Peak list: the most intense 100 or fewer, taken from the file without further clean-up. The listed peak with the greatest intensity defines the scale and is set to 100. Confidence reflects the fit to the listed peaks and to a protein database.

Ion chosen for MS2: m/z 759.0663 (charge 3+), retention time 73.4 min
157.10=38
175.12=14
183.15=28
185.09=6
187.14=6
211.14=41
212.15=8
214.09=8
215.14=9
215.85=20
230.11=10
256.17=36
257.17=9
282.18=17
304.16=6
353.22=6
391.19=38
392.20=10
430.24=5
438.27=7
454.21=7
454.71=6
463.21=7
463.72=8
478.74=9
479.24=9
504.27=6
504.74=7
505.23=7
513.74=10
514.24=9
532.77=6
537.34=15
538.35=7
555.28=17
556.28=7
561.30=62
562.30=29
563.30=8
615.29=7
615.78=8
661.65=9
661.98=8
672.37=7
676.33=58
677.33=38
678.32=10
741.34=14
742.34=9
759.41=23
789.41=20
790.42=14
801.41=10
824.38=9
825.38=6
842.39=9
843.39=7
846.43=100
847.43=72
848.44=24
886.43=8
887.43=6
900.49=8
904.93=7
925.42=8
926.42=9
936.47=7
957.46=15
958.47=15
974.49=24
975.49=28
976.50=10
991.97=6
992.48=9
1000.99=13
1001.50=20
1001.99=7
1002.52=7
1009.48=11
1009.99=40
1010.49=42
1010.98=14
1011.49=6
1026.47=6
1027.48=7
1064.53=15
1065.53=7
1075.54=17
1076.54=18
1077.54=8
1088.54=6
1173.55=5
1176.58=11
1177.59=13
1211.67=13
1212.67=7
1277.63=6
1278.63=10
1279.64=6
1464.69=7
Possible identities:
#1 C(cam)VVQHAGLAQPLTVELESPAR, 90%
Modified residues: carbamidomethylation on C1 | Molecular formula: C98H163N29O31S | Monoisotopic mass: 2274.1791 Da | Precursor mass error: -0.9 ppm | Share of listed intensity explained: 6% | Bond coverage: 7 of 20 | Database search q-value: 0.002 | Species: Bos taurus
Annotation: 175.12 y1; 430.24 y4; 532.77 b10²⁺; 672.37 y6; 801.41 y7; 900.49 y8; 936.47 b9; 1064.53 b10; 1065.53 b10 M+1; 1211.67 y11; 1212.67 y11 M+1

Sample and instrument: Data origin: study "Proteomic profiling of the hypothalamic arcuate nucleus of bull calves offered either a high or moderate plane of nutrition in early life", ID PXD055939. Organism of origin: Bos taurus. Digestion: trypsin. Spectra were acquired by HCD fragmentation; the instrument was Q Exactive HF.